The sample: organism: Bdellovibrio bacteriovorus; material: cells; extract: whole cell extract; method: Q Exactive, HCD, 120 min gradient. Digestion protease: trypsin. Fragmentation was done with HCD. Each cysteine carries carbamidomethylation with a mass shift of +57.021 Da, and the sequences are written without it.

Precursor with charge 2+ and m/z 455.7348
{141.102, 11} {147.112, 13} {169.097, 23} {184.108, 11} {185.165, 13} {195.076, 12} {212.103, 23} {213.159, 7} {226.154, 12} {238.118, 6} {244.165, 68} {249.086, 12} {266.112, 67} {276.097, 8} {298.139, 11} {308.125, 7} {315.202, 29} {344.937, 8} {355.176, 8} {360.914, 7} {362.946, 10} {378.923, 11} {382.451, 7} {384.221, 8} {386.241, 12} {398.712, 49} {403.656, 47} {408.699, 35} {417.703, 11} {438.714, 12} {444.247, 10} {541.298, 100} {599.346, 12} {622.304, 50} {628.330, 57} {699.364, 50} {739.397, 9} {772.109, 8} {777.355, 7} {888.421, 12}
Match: NPASPEAPK
How sure: near certain, 99%
Other contenders: -
Modified residues: none; Elemental formula: C39H63N11O14; Calculated monoisotopic mass: 909.4556 Da; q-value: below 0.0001; Precursor neutral mass: 909.455 Da; Order not shown by the fragments: none
Assigned peaks: 147.11: y1 | 244.17: y2 | 315.20: y3 | 444.25: y4 | 541.30: y5 | 628.33: y6 | 699.36: y7 | 398.71: y8++ | 212.10: b2 | 226.15: y2-H2O | 195.08: b2-NH3 | 266.11: b3-NH3 | 184.11: a2 | 141.10: int(PA-CO) | 169.10: int(PA) | 298.14: int(PEA)